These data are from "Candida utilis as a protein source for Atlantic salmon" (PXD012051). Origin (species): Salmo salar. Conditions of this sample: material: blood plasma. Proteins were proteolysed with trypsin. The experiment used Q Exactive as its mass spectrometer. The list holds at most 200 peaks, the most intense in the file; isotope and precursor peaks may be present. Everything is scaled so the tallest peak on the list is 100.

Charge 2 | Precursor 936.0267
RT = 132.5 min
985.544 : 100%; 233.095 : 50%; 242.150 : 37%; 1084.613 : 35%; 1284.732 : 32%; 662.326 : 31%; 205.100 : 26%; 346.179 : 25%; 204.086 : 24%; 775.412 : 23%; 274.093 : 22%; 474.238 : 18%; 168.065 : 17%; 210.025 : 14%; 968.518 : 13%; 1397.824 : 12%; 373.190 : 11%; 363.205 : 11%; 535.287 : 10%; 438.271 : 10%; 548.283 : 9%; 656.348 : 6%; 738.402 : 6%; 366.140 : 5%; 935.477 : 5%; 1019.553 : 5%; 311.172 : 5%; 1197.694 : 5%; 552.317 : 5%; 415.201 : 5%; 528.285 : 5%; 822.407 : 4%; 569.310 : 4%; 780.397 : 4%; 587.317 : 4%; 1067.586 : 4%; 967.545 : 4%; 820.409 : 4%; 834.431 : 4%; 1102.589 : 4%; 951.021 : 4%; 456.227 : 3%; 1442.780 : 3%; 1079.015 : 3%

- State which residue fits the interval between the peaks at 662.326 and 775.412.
  The difference is 113.086, which corresponds to leucine or isoleucine (L/I), residue mass 113.084.

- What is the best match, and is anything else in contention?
  TMLQISIVPIINNWTK
Match confidence: 99%

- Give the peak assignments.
  - 205.100: a2
- 233.095: b2
- 242.150: int(LQ)
- 346.179: b3
- 373.190: int(MLQ)
- 438.271: int(PIIN)
- 456.227: b4-H2O
- 474.238: b4
- 548.283: y4
- 552.317: int(PIINN)
- 569.310: b5-H2O
- 587.317: b5
- 656.348: b6-H2O
- 662.326: y5
- 775.412: y6
- 967.545: y8-H2O
- 968.518: y8-NH3
- 985.544: y8
- 1067.586: y9-NH3
- 1084.613: y9
- 1197.694: y10
- 1284.732: y11
- 1397.824: y12

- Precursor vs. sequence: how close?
  Compared with the calculated m/z (936.0266), the error amounts to +0.1 ppm.

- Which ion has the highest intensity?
  The peak at m/z 985.544 is the ion y8, which here means the last 8 residues (PIINNWTK), charge 1+.

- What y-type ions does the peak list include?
  y4, y5, y6, y8, y9, y10, y11 and y12.